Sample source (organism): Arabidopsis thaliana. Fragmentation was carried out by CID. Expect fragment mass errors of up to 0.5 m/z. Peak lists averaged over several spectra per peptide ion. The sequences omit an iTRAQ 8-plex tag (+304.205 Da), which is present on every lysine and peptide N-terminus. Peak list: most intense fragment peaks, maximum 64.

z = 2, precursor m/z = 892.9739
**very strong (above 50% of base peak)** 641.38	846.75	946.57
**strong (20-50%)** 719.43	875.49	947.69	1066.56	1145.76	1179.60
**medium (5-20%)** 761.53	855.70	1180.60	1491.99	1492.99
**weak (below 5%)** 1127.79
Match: TTVINLPTPSYSMG
Estimated confidence: good, 90%
Mods: only the fixed ones
Formula: C72[13C]7H129N18[15N]O25S
Theoretical neutral mass: 1783.9333 Da
Bond coverage: 5 of 13
Source protein: NADP-dependent glyceraldehyde-3-phosphate dehydrogenase (ALDH11A3, Q1WIQ6)
Protein's organism: Arabidopsis thaliana
Order not fixed by the main ion series: T1-V3, N5-L6, P7-T8, P9-Y11, S12-G14
Annotated peaks: 641.38 -> y6, 1066.56 -> y10, 1179.60 -> y11, 719.43 -> b4, 946.57 -> b6, 1491.99 -> b11, 1127.79 -> b8-NH3, 947.69 -> b6 iso1, 1180.60 -> y11 iso1, 1492.99 -> b11 iso1